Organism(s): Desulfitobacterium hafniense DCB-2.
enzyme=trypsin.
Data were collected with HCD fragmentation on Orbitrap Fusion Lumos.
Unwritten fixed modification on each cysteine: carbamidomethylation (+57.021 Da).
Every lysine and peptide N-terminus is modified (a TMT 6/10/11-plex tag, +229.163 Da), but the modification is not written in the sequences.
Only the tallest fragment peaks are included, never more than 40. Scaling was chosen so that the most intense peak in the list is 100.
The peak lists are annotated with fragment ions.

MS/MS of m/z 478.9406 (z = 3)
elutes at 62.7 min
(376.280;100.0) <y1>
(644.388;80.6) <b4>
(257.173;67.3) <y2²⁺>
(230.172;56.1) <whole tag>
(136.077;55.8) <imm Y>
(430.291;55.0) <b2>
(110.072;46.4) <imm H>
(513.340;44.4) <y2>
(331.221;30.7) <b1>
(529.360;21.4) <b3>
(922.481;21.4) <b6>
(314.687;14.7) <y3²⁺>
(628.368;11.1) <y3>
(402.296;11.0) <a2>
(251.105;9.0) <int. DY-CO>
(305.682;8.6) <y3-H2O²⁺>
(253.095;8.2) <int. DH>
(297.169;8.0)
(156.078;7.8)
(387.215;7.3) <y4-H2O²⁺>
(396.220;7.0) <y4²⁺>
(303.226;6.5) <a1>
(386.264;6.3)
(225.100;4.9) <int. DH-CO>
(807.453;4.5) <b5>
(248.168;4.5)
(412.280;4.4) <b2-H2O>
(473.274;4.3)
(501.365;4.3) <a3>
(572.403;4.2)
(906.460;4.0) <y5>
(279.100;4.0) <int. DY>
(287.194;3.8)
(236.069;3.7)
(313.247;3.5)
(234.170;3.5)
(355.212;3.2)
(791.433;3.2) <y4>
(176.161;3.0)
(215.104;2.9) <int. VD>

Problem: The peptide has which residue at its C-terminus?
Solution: Lysine, K.

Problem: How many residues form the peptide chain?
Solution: 8 residues.

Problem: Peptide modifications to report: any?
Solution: Negative.

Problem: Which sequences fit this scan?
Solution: TVVDYDHK - 0.99

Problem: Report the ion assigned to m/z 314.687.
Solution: m/z 314.687, ion y3²⁺, the last 3 residues (DHK), charge 2+.

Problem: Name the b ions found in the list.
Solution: b1, b2, b3, b4, b5 and b6.

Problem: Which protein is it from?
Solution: D-lactate dehydrogenase (cytochrome) (Dhaf_3228, B8G1J4), residues 295 to 302.